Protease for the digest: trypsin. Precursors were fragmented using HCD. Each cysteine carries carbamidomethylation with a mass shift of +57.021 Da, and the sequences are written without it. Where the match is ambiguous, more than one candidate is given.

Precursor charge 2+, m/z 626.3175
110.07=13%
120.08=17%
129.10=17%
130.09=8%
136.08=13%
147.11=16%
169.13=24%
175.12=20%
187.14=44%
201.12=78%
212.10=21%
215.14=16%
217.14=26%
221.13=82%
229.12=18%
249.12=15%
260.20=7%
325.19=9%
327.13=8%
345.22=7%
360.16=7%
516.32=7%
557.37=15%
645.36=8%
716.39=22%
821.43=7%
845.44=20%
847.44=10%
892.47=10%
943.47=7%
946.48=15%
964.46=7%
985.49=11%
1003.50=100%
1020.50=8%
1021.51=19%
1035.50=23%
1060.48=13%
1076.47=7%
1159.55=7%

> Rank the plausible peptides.
TFGTEAEVLER, 90%

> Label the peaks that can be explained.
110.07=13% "?"
120.08=17% "imm. F"
129.10=17% "?"
130.09=8% "?"
136.08=13% "?"
147.11=16% "?"
169.13=24% "?"
175.12=20% "y1"
187.14=44% "?"
201.12=78% "int. EV-28"
212.10=21% "?"
215.14=16% "?"
217.14=26% "?"
221.13=82% "a2"
229.12=18% "int. EV"
249.12=15% "b2"
260.20=7% "?"
325.19=9% "?"
327.13=8% "?"
345.22=7% "?"
360.16=7% "?"
516.32=7% "y4"
557.37=15% "?"
645.36=8% "y5"
716.39=22% "y6"
821.43=7% "?"
845.44=20% "y7"
847.44=10% "?"
892.47=10% "?"
943.47=7% "?"
946.48=15% "y8"
964.46=7% "?"
985.49=11% "y9-18"
1003.50=100% "y9"
1020.50=8% "?"
1021.51=19% "?"
1035.50=23% "?"
1060.48=13% "?"
1076.47=7% "?"
1159.55=7% "?"

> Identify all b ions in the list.
b2.

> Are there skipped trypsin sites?
No, none.

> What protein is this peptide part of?
4-trimethylaminobutyraldehyde dehydrogenase (Aldh9a1, Q9JLJ2, Mus musculus), residues 401 to 411.

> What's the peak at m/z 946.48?
That peak, m/z 946.48, is y8: the last 8 residues (TEAEVLER), charge 1+.